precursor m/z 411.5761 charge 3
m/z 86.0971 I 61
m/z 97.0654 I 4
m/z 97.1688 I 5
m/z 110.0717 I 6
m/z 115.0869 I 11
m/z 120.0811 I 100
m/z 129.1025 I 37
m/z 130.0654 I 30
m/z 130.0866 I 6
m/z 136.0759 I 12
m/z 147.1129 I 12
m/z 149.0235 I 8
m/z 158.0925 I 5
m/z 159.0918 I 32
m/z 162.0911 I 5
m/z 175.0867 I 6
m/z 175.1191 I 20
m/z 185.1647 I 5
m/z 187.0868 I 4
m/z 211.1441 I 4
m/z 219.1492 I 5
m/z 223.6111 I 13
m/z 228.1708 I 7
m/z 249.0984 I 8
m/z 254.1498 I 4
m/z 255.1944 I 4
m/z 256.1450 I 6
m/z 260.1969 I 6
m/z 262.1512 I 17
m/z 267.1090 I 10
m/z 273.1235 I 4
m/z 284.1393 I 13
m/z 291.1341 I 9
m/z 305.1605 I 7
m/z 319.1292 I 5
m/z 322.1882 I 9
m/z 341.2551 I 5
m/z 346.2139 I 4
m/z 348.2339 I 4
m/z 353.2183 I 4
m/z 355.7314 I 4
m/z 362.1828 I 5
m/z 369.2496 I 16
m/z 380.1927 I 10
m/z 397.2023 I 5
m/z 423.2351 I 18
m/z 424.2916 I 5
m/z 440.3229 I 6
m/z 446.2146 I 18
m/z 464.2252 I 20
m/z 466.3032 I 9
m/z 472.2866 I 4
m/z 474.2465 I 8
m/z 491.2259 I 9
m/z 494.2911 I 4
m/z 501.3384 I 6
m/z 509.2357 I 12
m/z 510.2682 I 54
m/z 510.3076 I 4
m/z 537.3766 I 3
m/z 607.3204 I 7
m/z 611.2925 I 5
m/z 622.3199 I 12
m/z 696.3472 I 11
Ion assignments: 86.0971 imm(L/I); 120.0811 imm(F); 158.0925 y1-NH3; 159.0918 imm(W); 175.1191 y1; 211.1441 b2-NH3; 228.1708 b2; 256.1450 int(PW-CO); 284.1393 int(PW); 305.1605 y2-NH3; 322.1882 y2; 341.2551 int(KVL); 397.2023 y6^2; 423.2351 y3; 440.3229 b4; 510.2682 y4; 537.3766 b5; 696.3472 y5
Candidate: VKVLPWSTFR (confidence 98%)
Modifications: none | Molecular formula: C60H93N15O13 | Mass error: -1.0 ppm | Share of listed intensity explained: 48%

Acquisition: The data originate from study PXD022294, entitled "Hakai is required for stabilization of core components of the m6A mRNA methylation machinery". The sample was taken from Drosophila melanogaster. Experimental condition: strain: S2R+; material: cells; genotype: control knockdown (lacZ dsRNA). The digesting enzyme was trypsin. Instrument used: Q Exactive Plus. Fragmentation used: HCD.